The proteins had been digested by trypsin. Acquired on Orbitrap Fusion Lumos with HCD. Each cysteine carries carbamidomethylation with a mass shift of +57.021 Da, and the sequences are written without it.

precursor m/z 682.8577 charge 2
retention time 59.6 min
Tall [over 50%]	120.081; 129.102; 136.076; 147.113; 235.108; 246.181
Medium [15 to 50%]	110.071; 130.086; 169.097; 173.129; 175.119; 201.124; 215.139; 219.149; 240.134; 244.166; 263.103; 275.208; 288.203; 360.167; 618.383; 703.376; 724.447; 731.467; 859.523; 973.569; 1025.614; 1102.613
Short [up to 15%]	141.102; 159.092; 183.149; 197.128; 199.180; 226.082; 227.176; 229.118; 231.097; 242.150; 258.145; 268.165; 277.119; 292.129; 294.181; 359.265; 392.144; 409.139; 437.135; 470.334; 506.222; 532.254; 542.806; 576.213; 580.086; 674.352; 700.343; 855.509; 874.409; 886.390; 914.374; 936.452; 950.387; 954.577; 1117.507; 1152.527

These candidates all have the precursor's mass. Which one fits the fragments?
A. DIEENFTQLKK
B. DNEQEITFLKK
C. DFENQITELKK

It's C: DFENQITELKK. Match counts for b and y ions: 3 for A, 2 for B and 9 for C.

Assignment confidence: almost certain
Peaks accounted for: 120.081 is imm(F), 129.102 is y1-H2O, 130.086 is y1-NH3, 147.113 is y1, 235.108 is a2, 263.103 is b2, 275.208 is y2, 392.144 is b3, 542.806 is y9-H2O++, 618.383 is y5, 731.467 is y6, 859.523 is y7, 973.569 is y8, 1102.613 is y9